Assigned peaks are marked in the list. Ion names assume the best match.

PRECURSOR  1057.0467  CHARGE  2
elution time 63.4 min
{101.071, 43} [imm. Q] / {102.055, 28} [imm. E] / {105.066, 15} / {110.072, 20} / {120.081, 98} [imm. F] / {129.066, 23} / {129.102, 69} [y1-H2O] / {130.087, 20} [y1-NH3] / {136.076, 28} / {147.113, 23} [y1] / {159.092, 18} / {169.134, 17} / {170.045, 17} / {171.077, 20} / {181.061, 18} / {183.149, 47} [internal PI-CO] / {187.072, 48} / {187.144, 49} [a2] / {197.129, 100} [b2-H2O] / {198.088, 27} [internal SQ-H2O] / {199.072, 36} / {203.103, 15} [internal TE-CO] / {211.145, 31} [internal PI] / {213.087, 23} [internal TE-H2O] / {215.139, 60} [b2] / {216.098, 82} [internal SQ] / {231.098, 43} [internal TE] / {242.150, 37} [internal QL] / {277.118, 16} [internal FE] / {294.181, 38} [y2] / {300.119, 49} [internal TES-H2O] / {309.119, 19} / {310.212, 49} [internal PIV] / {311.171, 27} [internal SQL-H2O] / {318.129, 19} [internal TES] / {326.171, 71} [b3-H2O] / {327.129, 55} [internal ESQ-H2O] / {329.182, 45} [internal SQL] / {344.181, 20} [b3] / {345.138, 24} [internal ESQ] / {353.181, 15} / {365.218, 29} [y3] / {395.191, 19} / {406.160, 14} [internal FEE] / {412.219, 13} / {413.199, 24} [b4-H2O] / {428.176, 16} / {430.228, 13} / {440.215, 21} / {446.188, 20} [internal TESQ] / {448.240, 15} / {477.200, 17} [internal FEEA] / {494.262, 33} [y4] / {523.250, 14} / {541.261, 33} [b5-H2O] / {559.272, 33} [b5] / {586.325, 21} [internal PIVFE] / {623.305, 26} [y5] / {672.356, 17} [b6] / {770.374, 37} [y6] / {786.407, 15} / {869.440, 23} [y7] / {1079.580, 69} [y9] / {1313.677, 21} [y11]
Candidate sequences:
  LTESQLQSFPIVFEEAFK, almost certain
Chemical formula: C99H149N21O30; Theoretical neutral mass: 2112.0779 Da; Mass error: +0.4 ppm; Share of listed intensity explained: 79%; Bond coverage: 13 of 17; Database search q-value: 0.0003

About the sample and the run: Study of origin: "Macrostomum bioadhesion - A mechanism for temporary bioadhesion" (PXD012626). Organism(s): Macrostomum lignano. Experimental condition: strain: DV1. Protease for the digest: trypsin. Instrument = Q Exactive; fragmentation = HCD.